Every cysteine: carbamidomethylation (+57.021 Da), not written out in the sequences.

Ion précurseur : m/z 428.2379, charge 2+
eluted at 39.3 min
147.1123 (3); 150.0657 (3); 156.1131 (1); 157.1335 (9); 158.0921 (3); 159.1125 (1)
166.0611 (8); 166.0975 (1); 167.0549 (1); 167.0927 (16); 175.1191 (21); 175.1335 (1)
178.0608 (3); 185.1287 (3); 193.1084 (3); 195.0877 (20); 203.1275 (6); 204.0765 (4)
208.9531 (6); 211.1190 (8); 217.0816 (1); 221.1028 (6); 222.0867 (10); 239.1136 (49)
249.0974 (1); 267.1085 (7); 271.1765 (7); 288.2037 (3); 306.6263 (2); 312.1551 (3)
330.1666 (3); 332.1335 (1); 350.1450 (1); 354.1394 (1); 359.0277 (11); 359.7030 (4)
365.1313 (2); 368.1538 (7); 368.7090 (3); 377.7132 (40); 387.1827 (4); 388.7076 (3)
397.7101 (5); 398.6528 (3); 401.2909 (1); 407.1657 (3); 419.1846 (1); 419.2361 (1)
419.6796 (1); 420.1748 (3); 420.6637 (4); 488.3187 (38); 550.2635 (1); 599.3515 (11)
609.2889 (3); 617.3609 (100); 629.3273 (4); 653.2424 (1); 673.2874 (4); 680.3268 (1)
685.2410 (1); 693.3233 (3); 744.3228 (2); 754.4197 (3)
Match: THESILR
Chance of being right: 0.99
Mass error: +0.3 ppm; Protein's organism: Bdellovibrio bacteriovorus; Measured neutral mass: 854.461 Da; Residues whose order the peaks leave open: none
Fragment matches:
y(1) 175.1191
y(2) 288.2037
y(3) 401.2909
y(4) 488.3187
y(5) 617.3609
y(6) 754.4197
y(6)++ 377.7132
b(2) 239.1136
b(3) 368.1538
y(1)-NH3 158.0921
y(2)-NH3 271.1765
y(5)-H2O 599.3515
y(6)-H2O++ 368.7090
b(2)-H2O 221.1028
b(3)-H2O 350.1450
b(5)-H2O 550.2635
a(2) 211.1190
prec-H2O++ 419.2361
internal ES 217.0816
internal HE-H2O 249.0974
internal HE 267.1085
internal ESI-H2O 312.1551
internal ESI 330.1666
internal HES 354.1394

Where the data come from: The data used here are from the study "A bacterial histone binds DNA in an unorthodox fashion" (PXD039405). The sample: organism: Bdellovibrio bacteriovorus; material: cells; extract: whole cell extract; method: Q Exactive, HCD, 120 min gradient. Protease for the digest: trypsin. Dissociation method: HCD.